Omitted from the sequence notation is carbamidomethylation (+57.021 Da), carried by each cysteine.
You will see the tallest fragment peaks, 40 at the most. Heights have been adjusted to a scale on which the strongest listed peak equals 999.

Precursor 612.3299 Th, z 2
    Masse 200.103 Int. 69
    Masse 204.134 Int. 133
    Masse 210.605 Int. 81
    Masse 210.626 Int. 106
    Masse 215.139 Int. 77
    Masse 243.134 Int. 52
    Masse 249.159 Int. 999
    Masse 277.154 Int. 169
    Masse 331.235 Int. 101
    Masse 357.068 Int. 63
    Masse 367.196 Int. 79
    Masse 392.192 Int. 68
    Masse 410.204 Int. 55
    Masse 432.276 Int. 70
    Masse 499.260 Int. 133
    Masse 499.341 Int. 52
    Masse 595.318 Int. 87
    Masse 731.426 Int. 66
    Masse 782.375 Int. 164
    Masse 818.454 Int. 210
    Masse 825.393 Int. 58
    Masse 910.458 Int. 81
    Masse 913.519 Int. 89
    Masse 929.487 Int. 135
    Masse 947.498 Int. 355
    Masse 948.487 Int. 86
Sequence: YLESGELTALK
Conf.: very high, 99%
Other possibilities: none close
Precursor mass error: +0.6 ppm
Share of listed intensity explained: 61%
Source protein: Phycobiliprotein ApcE (apcE, O68973)
Protein positions: 34-44
Measured neutral mass: 1222.645 Da
Residues the ladder does not order: Y1-L2, G5-L7, A9-K11
Matched peaks:
mz,ion
331.235,y3
432.276,y4
731.426,y7
818.454,y8
947.498,y9
277.154,b2
929.487,y9-H2O
249.159,a2
215.139,int. LT
243.134,int. LE

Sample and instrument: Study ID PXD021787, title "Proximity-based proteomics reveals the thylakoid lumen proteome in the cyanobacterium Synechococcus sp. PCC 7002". The study's record names Synechococcus sp. and Picosynechococcus sp. PCC 7002. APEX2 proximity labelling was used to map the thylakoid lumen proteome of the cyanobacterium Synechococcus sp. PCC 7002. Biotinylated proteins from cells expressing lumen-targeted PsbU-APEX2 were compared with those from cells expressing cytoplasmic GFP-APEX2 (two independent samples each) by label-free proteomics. Conditions of this sample: strain: PCC 7002; material: cells; medium: A+ medium, 37 °C, continuous light; treatment: biotin-phenol 2.5 mM 30 min then H2O2 10 mM 1 min (APEX2 labelling); extract: streptavidin enrichment of biotinylated proteins, on-bead trypsin digest. The enzyme used for digestion was trypsin. The instrument used was Q Exactive HF-X. Processing: isotope clusters collapsed and converted to charge 1; other peaks left as measured.